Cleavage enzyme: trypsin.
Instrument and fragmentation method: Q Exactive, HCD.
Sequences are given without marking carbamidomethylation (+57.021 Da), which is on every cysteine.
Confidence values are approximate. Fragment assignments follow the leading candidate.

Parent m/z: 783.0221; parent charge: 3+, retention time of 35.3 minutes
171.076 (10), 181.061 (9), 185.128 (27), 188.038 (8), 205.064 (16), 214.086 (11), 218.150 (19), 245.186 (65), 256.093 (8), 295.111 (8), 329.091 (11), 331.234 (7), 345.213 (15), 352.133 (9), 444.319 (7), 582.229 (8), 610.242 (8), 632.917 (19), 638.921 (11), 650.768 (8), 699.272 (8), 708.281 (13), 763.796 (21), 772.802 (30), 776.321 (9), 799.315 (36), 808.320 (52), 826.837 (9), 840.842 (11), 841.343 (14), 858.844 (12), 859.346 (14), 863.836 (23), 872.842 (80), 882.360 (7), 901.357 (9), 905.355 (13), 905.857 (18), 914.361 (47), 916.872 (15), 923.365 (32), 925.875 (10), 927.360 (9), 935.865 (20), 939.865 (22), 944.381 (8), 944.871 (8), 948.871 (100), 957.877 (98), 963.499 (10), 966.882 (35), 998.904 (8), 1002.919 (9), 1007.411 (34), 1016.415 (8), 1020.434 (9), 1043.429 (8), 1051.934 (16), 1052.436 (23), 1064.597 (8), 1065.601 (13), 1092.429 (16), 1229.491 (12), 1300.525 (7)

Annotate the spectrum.
185.13: internal AL
245.19: y2+
650.77: b11++
699.27: b12-H2O++
708.28: b12++
763.80: b13-H2O++
772.80: b13++
799.32: b14-H2O++
808.32: b14++
863.84: b15-H2O++
872.84: b15++
914.36: b16-H2O++
923.37: b16++
957.88: b17-H2O++
966.88: b17++
1007.41: b18-H2O++
1016.42: b18++
1051.93: b19++
1052.44: b19++ isotope
1092.43: b9+
1229.49: b10+
1300.53: b11+

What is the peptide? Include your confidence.
EDSM[+15.9949]ETHFVHADEAETSVALL (very high)

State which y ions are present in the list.
y2.

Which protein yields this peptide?
Putative creatinine amidohydrolase (Cst_c10320, L7VIX2, Thermoclostridium stercorarium), residues 216 to 236.

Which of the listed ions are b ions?
b9, b10, b11, b12, b13, b14, b15, b16, b17, b18 and b19.